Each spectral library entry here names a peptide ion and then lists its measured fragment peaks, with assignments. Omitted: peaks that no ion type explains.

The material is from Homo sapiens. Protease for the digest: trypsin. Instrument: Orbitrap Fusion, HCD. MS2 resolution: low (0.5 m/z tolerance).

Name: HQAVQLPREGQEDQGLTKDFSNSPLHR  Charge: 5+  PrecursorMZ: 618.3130
175.1 (26) [y1]; 249.1 (16) [b2-NH3]; 261.8 (40) [y4^2+];
266.1 (33) [b2]; 312.2 (19) [y2]; 319.2 (12) [b3-H2O];
337.2 (11) [b3]; 425.4 (35) [y3]; 426.3 (8) [y3 isotope];
436.3 (24) [b4]; 497.1 (8) [b13^3+]; 505.4 (25) [y4-NH3];
522.4 (100) [y4]; 523.4 (33) [y4 isotope]; 564.4 (27) [b5];
609.5 (38) [y5]; 623.0 (46) [b11^2+]; 651.4 (30) [y11^2+];
687.7 (37) [b12^2+]; 727.7 (21) [y13-H2O^2+]; 745.1 (58) [b13^2+];
792.5 (23) [y7-H2O]; 810.5 (22) [y7]; 885.1 (19) [b16-H2O^2+ or y23^3+];
935.7 (18) [b17-H2O^2+ or y25-H2O^3+]; 944.7 (14) [b17^2+]; 957.5 (14) [y8];
1042.7 (5) [b9-NH3]; 1055.6 (8) [y9-NH3]; 1072.6 (22) [y9];
1073.6 (12) [y9 isotope]
How sure: very strong, 99%

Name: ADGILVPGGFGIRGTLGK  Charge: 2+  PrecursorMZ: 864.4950
129.2 (2) [y1-H2O]; 204.2 (2) [y2]; 244.1 (4) [b3];
329.2 (7) [a4]; 357.2 (14) [b4]; 442.3 (10) [a5];
470.3 (16) [b5]; 471.3 (3) [b5 isotope]; 541.4 (7) [a6];
569.4 (6) [b6]; 580.5 (18) [y12^2+]; 630.0 (6) [y13^2+];
666.4 (1) [b7]; 686.5 (2) [y14^2+]; 855.6 (3) [precursor-H2O^2+];
1005.6 (3) [y10]; 1062.6 (4) [y11]; 1141.6 (2) [y12-H2O];
1142.6 (4) [y12-NH3]; 1143.6 (2) [y12-NH3 isotope]; 1159.7 (100) [y12];
1160.7 (45) [y12 isotope]; 1258.7 (9) [y13]; 1259.8 (6) [y13 isotope];
1371.8 (7) [y14]; 1372.8 (3) [y14 isotope]
How sure: very strong, 99%

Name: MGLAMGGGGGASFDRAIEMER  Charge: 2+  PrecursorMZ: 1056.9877
175.1 (90) [y1]; 189.1 (18) [b2]; 302.2 (31) [b3];
304.2 (11) [y2]; 345.2 (14) [a4]; 373.2 (34) [b4];
435.3 (58) [y3]; 487.3 (14) [b5-NH3]; 564.3 (17) [y4];
677.3 (11) [y5]; 691.6 (15) [y12^2+]; 720.1 (20) [y13^2+];
730.5 (14) [y6-H2O]; 748.4 (46) [y6]; 749.5 (15) [y6 isotope];
776.9 (25) [y15^2+]; 805.4 (28) [y16^2+]; 871.1 (29) [y17^2+];
887.5 (32) [y7-NH3]; 888.5 (14) [y7-NH3 isotope]; 904.5 (82) [y7];
905.5 (41) [y7 isotope]; 963.2 (28) [y19^2+]; 1048.2 (100) [precursor-H2O^2+];
1048.9 (70) [precursor-NH3^2+]; 1209.5 (24) [b14]; 1210.5 (19) [b14 isotope];
1307.7 (15) [y11-NH3]; 1364.7 (12) [y12-NH3]; 1549.7 (19) [b17];
1550.8 (13) [b17 isotope]; 1592.8 (24) [y16-NH3]; 1593.8 (12) [y16-NH3 isotope];
1678.8 (16) [b18]; 1679.9 (17) [b18 isotope]
How sure: very strong, 99%

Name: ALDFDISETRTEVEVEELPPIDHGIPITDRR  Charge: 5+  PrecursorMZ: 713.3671
157.1 (27) [a2 or y1-H2O]; 175.0 (9) [y1]; 185.1 (14) [b2];
300.1 (13) [b3]; 331.2 (7) [y2]; 532.9 (38) [y9^2+];
562.2 (6) [b5]; 695.6 (37) [y12^2+]; 744.1 (100) [y13^2+];
800.7 (11) [y14^2+]; 865.3 (10) [y15^2+]; 929.7 (17) [y16^2+];
963.6 (14) [y25^3+]; 1039.9 (17) [y27^3+ or b28^3+]; 1064.6 (6) [y9]
How sure: very strong, 99%